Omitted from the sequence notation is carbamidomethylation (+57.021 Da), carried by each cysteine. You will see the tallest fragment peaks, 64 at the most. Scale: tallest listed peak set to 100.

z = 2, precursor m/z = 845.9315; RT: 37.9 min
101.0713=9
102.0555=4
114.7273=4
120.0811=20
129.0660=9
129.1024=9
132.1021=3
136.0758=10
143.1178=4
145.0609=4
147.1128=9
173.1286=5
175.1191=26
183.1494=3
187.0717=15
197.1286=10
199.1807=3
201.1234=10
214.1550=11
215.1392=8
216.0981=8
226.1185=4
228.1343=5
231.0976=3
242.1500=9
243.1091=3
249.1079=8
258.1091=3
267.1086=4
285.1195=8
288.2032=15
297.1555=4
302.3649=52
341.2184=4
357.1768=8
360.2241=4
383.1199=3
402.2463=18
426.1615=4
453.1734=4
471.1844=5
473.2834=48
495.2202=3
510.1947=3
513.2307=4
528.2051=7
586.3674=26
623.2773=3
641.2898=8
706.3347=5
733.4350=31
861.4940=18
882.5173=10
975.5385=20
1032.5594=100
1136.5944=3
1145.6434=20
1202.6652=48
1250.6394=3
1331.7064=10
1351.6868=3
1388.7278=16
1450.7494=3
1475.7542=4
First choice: GASSGEGLGNQFLANIR - firm, 99%
Molecular formula: C71H115N23O25; Calculated monoisotopic mass: 1689.8434 Da; Precursor error: +3.0 ppm; Explained intensity: 69%; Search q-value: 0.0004; Neutral mass: 1689.848 Da; Order taken from the database: G1-A2
Assigned peaks: 101.0713 is a2+, 102.0555 is E immonium, 120.0811 is F immonium, 129.0660 is b2+, 145.0609 is internal SG, 175.1191 is y1+, 187.0717 is internal GE, 216.0981 is b3+, 228.1343 is internal NI, 243.1091 is internal NQ, 285.1195 is b4-H2O+, 288.2032 is y2+, 357.1768 is internal GEGL, 402.2463 is y3+, 471.1844 is b6-H2O+, 473.2834 is y4+, 528.2051 is b7-H2O+, 586.3674 is y5+, 641.2898 is b8-H2O+, 733.4350 is y6+, 861.4940 is y7+, 975.5385 is y8+, 1032.5594 is y9+, 1145.6434 is y10+, 1202.6652 is y11+, 1331.7064 is y12+, 1388.7278 is y13+, 1475.7542 is y14+

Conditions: Source species: Legionella pneumophila. The protease here was trypsin. Instrument and fragmentation method: Q Exactive, HCD.